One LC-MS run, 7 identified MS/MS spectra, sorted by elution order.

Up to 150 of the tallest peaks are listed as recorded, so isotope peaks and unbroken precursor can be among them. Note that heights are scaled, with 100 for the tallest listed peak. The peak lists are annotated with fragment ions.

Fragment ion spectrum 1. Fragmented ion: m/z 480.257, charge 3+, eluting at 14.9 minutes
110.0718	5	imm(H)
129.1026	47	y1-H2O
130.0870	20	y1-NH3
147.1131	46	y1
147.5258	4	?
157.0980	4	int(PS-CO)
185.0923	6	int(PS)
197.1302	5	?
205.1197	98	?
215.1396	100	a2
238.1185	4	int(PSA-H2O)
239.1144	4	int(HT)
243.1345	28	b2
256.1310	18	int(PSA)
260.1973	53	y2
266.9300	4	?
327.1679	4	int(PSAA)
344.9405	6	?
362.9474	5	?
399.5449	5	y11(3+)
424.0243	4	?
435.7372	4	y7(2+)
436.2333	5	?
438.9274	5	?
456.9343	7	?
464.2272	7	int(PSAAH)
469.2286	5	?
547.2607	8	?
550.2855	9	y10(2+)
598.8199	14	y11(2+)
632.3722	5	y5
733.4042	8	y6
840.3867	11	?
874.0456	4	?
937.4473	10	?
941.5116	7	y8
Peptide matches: {"LEPSAAHTKEDLK": "high"}
Modified residues: none
Calculated monoisotopic mass: 1437.7464 Da
Explained intensity: 69%
Stretches of unproven order: L1-E2, S4-A5, K9-D11

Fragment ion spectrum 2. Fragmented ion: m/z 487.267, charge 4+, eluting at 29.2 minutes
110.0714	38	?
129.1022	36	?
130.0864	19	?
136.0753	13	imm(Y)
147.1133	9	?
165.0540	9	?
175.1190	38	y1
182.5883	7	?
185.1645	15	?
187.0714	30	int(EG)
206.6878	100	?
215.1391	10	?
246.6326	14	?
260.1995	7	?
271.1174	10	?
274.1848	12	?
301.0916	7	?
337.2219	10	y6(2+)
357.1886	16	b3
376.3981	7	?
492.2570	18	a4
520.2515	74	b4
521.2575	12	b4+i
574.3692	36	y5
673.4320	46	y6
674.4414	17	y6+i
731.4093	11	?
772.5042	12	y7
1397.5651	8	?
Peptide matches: {"AREYPEEGELVVATVKR": "fairly high"}
Modified residues: none
Calculated monoisotopic mass: 1945.0269 Da
Explained intensity: 50%
Stretches of unproven order: A1-E3, P5-L10, A13-K16

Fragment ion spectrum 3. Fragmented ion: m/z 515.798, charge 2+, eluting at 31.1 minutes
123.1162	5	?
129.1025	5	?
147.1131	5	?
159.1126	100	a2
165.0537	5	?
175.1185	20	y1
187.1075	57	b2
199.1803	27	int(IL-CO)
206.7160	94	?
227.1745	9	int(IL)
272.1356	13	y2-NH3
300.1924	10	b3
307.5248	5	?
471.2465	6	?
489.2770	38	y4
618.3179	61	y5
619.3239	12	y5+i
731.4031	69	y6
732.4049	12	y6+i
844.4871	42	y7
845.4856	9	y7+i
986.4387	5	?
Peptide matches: {"SVILESLNR": "high"}
Modified residues: none
Calculated monoisotopic mass: 1029.5819 Da
Explained intensity: 79%
Stretches of unproven order: S1-V2, S6-N8

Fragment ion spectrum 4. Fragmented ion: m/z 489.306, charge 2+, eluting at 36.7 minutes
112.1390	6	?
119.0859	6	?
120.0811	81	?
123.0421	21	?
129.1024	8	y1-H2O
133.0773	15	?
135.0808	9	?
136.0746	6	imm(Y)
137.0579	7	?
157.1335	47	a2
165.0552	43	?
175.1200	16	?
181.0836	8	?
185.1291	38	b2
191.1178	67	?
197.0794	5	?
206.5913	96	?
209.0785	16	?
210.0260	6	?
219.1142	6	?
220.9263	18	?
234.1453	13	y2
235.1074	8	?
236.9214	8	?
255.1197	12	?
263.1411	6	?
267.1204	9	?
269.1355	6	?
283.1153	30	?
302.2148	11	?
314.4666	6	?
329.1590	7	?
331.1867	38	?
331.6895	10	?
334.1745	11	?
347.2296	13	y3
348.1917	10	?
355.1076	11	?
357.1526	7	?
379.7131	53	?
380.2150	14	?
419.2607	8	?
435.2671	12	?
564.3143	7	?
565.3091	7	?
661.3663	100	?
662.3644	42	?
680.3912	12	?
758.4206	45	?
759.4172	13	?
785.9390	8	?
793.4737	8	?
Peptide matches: {"LAIAYVISK": "fairly high"}
Modified residues: none
Calculated monoisotopic mass: 976.5957 Da
Explained intensity: 12%
Stretches of unproven order: L1-A2, I3-V6, S8-K9

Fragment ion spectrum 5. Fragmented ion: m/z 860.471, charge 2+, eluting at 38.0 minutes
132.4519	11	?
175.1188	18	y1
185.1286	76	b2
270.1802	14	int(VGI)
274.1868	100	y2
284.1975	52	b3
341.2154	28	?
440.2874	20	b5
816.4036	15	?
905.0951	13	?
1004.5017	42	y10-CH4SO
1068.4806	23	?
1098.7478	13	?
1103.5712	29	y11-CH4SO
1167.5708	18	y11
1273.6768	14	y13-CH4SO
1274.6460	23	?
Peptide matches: {"ALVVGIVSTGSTVM(+15.99)DVR": "fairly high"}
Modified residues: oxidation on M14
Calculated monoisotopic mass: 1718.9237 Da
Explained intensity: 75%
Stretches of unproven order: A1-L2, V4-G5, V7-D15

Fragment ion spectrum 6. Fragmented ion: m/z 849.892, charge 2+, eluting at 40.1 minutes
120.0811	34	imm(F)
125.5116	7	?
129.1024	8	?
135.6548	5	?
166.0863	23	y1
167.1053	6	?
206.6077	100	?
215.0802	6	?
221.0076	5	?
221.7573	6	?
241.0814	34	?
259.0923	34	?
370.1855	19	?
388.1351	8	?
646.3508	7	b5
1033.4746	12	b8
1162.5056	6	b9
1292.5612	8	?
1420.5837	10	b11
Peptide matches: {"KQLFEEEEEEELF": "fairly high"}
Modified residues: none
Calculated monoisotopic mass: 1697.7672 Da
Explained intensity: 27%
Stretches of unproven order: K1-E5

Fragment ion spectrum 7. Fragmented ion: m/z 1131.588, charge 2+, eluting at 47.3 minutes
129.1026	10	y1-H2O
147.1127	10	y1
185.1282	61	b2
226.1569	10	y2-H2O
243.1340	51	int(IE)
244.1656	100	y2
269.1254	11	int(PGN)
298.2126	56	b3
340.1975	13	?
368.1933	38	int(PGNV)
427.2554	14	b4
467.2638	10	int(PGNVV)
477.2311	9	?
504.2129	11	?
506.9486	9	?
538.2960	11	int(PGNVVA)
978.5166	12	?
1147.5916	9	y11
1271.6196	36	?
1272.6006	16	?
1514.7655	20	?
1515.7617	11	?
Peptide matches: {"AIIEYGTPGNVVAFGLETADPK": "fairly high"}
Modified residues: none
Calculated monoisotopic mass: 2261.1580 Da
Explained intensity: 74%
Stretches of unproven order: A1-I2, Y5-V11, V12-D20

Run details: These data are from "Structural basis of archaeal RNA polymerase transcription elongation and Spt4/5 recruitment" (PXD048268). The sample comes from Pyrococcus furiosus. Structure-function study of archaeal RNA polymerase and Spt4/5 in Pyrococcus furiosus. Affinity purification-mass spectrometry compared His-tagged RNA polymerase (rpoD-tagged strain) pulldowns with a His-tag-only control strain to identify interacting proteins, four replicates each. Conditions of this sample: strain: HisOnly; material: His-tag affinity eluate from cell lysate; genotype: plasmid expressing 6xHis-tag only; treatment: pulldown bait: His-tag only (control); time: 12 hours growth; medium: half-strength SME with yeast extract, peptone, pyruvate; setting: 95 °C, anaerobic. Proteolysis was carried out with trypsin. Run on Q Exactive HF.